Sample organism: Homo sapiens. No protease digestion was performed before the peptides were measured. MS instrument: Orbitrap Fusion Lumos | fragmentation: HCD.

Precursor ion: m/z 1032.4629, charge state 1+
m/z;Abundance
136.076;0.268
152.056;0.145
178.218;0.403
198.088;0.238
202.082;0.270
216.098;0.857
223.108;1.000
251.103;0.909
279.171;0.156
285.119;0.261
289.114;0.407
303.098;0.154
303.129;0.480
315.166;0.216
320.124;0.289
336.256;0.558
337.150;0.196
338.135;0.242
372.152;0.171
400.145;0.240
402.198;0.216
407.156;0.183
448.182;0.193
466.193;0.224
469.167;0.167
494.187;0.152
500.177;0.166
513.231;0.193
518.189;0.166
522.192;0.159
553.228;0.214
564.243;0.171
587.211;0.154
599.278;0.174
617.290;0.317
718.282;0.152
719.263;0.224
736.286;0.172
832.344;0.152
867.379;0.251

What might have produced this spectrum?
SYSQSSNLF
ID confidence: 99%

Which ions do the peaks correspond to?
y(2) = 279.171; b(2) = 251.103; b(3) = 338.135; b(4) = 466.193; b(5) = 553.228; b(8) = 867.379; b(4)-H2O = 448.182; b(7)-H2O = 736.286; a(2) = 223.108; internal SQS-H2O = 285.119; internal SSN = 289.114; internal SQS = 303.129; internal SNL = 315.166; internal SSNL = 402.198; imm(Y) = 136.076